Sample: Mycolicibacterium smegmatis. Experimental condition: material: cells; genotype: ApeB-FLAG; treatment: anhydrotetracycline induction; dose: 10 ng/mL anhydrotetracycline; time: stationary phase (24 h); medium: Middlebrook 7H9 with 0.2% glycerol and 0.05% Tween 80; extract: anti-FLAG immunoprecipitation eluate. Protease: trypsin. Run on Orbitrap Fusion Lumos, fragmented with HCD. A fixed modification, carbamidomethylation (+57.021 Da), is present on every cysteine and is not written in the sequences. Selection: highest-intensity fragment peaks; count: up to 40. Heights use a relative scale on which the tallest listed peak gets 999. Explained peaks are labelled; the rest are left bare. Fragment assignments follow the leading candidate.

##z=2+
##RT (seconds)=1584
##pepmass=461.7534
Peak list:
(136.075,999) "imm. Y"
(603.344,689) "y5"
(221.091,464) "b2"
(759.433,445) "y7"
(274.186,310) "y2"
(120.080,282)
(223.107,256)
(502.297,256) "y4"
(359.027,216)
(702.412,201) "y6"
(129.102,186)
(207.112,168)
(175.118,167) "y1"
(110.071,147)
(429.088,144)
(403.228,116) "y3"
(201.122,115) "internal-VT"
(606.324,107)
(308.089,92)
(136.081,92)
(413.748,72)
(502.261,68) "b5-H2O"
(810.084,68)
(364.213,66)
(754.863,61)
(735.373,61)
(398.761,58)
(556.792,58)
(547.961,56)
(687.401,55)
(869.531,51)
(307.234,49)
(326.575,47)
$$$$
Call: YGVTVEVR
How sure: secure, 99%
Alternative assignments: -
PTMs: none
Error: +0.3 ppm
Matched intensity: 62%
Measured neutral mass: 921.492 Da
Residues whose order the peaks leave open: none